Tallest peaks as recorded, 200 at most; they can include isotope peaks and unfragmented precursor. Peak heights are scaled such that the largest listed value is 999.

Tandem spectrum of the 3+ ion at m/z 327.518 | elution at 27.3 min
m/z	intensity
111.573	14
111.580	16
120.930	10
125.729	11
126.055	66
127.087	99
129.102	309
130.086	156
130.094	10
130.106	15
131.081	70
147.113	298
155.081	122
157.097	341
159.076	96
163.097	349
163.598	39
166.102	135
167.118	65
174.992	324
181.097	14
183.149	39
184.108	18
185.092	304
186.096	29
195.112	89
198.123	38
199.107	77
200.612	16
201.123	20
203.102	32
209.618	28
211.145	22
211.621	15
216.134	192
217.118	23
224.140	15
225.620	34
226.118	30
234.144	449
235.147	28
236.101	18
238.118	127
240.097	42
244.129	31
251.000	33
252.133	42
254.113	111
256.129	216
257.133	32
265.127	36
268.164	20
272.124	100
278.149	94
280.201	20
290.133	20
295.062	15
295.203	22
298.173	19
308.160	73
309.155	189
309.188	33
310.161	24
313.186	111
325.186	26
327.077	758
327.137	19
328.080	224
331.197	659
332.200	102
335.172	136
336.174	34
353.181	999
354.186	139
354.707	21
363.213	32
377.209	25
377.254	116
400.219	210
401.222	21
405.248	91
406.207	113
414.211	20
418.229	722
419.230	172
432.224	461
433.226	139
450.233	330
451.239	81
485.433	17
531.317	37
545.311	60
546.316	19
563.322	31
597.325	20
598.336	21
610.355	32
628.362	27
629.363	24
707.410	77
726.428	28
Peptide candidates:
1) TGPPPISPSK - 0.99
PTMs: none | Calculated mass: 979.5338 Da | Matched intensity: 72% | From protein: Transcription cofactor vestigial-like protein 4 (VGLL4, Q14135) | Residues: 46-55 | Species: Homo sapiens | Neutral mass: 979.532 Da
Peak assignments: b4 at 353.18 | y4 at 418.23 | y3 at 331.20 | b5-H2O at 432.22 | y2 at 234.14 | y3-H2O++ at 157.10 | b5 at 450.23 | y1-H2O at 129.10 | internal SP at 185.09 | y1 at 147.11 | b3 at 256.13 | y4-H2O at 400.22 | y2-H2O at 216.13 | y4 M+1 at 419.23 | y1-NH3 at 130.09 | b5-H2O M+1 at 433.23 | b4 M+1 at 354.19 | b4-H2O at 335.17 | y3++ at 166.10 | b3-H2O at 238.12 | internal GP at 155.08 | y3-H2O at 313.19 | internal SPS-H2O at 254.11 | y3 M+1 at 332.20 | internal SPS at 272.12 | internal GP-CO at 127.09 | b2 at 159.08 | internal PPPI at 405.25 | internal PP at 195.11 | b5 M+1 at 451.24 | y7-H2O at 707.41 | a2 at 131.08 | internal PP-CO at 167.12 | b6-H2O at 545.31 | internal GPP at 252.13 | internal PI-CO at 183.15 | y5 at 531.32 | b4-H2O M+1 at 336.17 | y6-H2O at 610.36 | b3 M+1 at 257.13 | y7++ at 363.21 | b6 at 563.32 | internal SP M+1 at 186.10 | y4++ at 209.62 | y2 M+1 at 235.15 | y6 at 628.36 | a4 at 325.19 | y2-NH3 at 217.12 | internal PI at 211.15 | y4-H2O M+1 at 401.22 | internal IS at 201.12 | b6-H2O M+1 at 546.32 | internal PIS at 298.17 | y4-H2O++ at 200.61 | y1-H2O M+1 at 130.11

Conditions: The sample was obtained from Homo sapiens. The digest was prepared with trypsin. Fragmentation method: HCD.